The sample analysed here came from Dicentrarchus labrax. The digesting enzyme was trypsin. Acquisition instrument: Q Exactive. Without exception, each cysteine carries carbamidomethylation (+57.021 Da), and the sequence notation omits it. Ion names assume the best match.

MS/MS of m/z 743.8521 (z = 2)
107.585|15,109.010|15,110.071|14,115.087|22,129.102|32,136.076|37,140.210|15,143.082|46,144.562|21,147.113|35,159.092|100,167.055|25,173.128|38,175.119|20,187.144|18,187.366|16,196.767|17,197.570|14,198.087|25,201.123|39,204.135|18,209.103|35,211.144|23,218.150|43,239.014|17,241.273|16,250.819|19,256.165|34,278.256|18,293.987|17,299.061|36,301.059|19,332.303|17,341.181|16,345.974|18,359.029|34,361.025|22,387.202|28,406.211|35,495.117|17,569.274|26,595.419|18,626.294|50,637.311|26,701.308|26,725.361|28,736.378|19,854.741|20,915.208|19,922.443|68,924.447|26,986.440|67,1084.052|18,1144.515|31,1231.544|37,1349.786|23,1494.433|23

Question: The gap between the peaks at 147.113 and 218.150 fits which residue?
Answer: Here the gap is 71.037, a match for alanine (A) with its residue mass of 71.037.

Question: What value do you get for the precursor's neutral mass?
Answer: Result 1485.690 Da; calc: (m/z − 1.00728) × 2.

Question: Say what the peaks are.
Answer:
* 147.11 = y1+
* 218.15 = y2+
* 406.21 = y4+
* 569.27 = y5+
* 626.29 = y6+
* 725.36 = y7+
* 986.44 = y10+
* 1144.52 = y12+
* 1231.54 = y13+
* 143.08 = b2+
* 256.17 = b3+
* 129.10 = y1-H2O+
* 201.12 = y2-NH3+
* 922.44 = y10-CH4SO+
* 115.09 = a2+
* 136.08 = immonium Y

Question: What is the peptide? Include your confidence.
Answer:
1. AALSGTGGM[Oxidation]VGYGMAK: secure, 99%

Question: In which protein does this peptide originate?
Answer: Dihydropteridine reductase (A0A8C4FEM5), residues 133 to 148.

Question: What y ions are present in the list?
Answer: y1, y2, y4, y5, y6, y7, y10, y12 and y13.

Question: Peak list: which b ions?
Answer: b2 and b3.

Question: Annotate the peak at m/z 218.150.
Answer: m/z 218.150 = y2+; the last 2 residues (AK), charge 1+.